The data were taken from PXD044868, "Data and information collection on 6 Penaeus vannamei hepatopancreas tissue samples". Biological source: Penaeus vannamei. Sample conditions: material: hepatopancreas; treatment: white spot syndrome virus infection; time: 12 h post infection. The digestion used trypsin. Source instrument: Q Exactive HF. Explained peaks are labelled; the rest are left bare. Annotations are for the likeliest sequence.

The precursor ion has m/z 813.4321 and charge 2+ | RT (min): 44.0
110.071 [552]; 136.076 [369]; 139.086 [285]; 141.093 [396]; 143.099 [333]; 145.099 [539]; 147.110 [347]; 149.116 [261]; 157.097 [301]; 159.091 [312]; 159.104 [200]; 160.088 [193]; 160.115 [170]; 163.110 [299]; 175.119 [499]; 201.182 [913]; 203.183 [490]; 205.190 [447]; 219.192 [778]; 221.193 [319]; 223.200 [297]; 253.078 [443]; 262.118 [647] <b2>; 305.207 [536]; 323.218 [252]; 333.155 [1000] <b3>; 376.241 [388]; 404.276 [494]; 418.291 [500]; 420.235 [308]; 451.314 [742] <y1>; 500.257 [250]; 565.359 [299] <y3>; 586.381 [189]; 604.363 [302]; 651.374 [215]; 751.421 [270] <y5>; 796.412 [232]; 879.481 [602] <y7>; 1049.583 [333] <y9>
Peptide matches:
* NFAMLGIGAGEGGK(itraq8): 0.99
Elemental formula: C64[13C]7H116N19[15N]O21S
Calculated monoisotopic mass: 1624.8550 Da
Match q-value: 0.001
Taxon: Penaeus vannamei
Precursor neutral mass: 1624.850 Da